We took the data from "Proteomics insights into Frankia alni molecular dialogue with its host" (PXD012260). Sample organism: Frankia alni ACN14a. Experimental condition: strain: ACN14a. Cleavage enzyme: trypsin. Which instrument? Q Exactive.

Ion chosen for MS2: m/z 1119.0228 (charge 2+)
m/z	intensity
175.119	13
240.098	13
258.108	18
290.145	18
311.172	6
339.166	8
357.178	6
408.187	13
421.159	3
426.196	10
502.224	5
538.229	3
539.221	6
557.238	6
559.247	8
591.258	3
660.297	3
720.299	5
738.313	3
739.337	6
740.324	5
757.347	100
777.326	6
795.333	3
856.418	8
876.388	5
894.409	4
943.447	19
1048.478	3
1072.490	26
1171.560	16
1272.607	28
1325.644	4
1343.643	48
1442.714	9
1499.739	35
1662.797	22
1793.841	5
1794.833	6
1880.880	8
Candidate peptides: {"EQVSMYGVATVESVPTGPDDR": "99%"}
Elemental formula: C94H149N25O36S
Backbone bonds with an ion: 18 of 20
Protein match: UTP--glucose-1-phosphate uridylyltransferase (galU, Q0RC10)
Location: 164-184
Organism: Frankia alni
Measured neutral mass: 2236.031 Da
Residues the ladder does not order: E1-Q2, P18-D19
Peak annotations:
175.119	13	y(1)
240.098	13	b(2)-H2O
258.108	18	b(2)
290.145	18	y(2)
311.172	6	n/a
339.166	8	b(3)-H2O
357.178	6	b(3)
408.187	13	n/a
421.159	3	n/a
426.196	10	b(4)-H2O
502.224	5	y(4)
538.229	3	n/a
539.221	6	n/a
557.238	6	b(5)-H2O
559.247	8	y(5)
591.258	3	n/a
660.297	3	y(6)
720.299	5	b(6)-H2O
738.313	3	b(6)
739.337	6	y(7)-H2O
740.324	5	y(7)-NH3
757.347	100	y(7)
777.326	6	b(7)-H2O
795.333	3	b(7)
856.418	8	y(8)
876.388	5	b(8)-H2O
894.409	4	b(8)
943.447	19	y(9)
1048.478	3	b(10)-H2O
1072.490	26	y(10)
1171.560	16	y(11)
1272.607	28	y(12)
1325.644	4	y(13)-H2O
1343.643	48	y(13)
1442.714	9	y(14)
1499.739	35	y(15)
1662.797	22	y(16)
1793.841	5	y(17)
1794.833	6	y(17) M+1
1880.880	8	y(18)